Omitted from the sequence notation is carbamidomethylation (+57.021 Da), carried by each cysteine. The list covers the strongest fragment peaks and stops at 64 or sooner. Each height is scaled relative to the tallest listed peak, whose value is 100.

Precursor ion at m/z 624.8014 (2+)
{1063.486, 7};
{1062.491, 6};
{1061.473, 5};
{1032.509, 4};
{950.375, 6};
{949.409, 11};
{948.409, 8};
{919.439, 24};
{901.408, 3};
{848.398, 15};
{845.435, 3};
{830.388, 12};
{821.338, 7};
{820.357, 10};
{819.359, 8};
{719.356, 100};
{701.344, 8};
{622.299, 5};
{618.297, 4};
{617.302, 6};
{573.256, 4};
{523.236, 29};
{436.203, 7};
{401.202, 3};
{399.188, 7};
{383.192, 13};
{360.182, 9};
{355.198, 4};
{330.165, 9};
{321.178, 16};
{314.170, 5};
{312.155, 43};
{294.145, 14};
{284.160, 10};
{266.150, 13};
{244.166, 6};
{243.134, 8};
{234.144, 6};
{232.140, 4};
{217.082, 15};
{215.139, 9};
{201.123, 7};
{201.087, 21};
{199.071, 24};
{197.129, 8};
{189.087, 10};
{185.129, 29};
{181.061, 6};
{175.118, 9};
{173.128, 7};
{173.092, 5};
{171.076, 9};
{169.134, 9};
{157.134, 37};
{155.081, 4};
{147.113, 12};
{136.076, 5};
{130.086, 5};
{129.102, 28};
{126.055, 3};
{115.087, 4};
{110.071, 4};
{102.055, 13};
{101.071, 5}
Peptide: ESLAQ(+0.98)PVSDSSK (near certain, 99%)
Modified residues: deamidation on Q5; Precursor mass error: +0.1 ppm; Cleavages seen: 10 of 11; Precursor neutral mass: 1247.588 Da; Stretches of unproven order: E1-S2
Fragment annotation:
  102.055 a1+
  129.102 y1-H2O+
  130.086 y1-NH3+
  147.113 y1+
  157.134 int. LA-CO
  169.134 int. PV-CO
  173.092 int. AQ(+0.98)-CO
  173.128 int. SL-CO
  185.129 int. LA
  189.087 a2+
  197.129 int. PV
  199.071 b2-H2O+
  201.087 int. AQ(+0.98)
  201.123 int. SL
  217.082 b2+
  234.144 y2+
  266.150 int. PVS-H2O
  284.160 int. PVS
  312.155 b3-H2O+
  314.170 int. LAQ(+0.98)
  321.178 y3+
  330.165 b3+
  360.182 y7++
  383.192 b4-H2O+
  399.188 int. PVSD
  401.202 b4+
  436.203 y4+
  523.236 y5+
  622.299 y6+
  701.344 y7-H2O+
  719.356 y7+
  830.388 y8-H2O+
  848.398 y8+
  919.439 y9+

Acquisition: Source species: Homo sapiens. Recorded for this sample: run type: fraction series; material: post-mortem brain tissue; clinical group: dementia; fraction: ERLIC fraction 11. The sample was digested using trypsin. Peptides were fragmented with HCD.